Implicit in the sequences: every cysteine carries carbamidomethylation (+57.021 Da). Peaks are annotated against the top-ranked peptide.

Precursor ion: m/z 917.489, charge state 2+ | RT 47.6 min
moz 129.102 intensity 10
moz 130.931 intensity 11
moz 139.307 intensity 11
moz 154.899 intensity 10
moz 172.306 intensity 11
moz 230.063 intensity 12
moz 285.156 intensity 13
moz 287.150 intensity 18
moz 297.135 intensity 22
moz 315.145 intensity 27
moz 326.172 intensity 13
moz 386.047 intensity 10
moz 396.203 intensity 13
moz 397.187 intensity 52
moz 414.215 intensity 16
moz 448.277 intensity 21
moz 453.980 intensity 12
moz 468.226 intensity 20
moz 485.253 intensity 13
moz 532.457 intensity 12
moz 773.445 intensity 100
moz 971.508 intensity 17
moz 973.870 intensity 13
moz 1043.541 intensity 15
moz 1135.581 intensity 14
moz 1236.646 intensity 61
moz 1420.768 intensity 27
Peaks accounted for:
448.28  y(4)
773.45  y(7) +PID
1236.65  y(11)
1420.77  y(13) +AI
315.15  b(2) +QW
414.22  b(3) +V
485.25  b(4) +A
129.10  y(1)-H2O
297.14  b(2)-H2O
396.20  b(3)-H2O
397.19  b(3)-NH3
468.23  b(4)-NH3
1043.54  b(9)-H2O
287.15  a(2)
326.17  internal-PID
Plausible peptides:
#1 QWVAITAYQPIDTVTK [fairly high, 90%]
Calculated mass: 1832.9672 Da | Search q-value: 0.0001 | Protein: Alveolin domain containing intermediate filament IMC1 (TGGT1_231640, A0A125YFV6) | Protein positions: 90-105 | Taxon: Toxoplasma gondii | Neutral mass: 1832.963 Da

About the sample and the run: The biological source of the sample is Toxoplasma gondii GT1. Protease used: trypsin. What were the spectra measured on? Q Exactive Plus.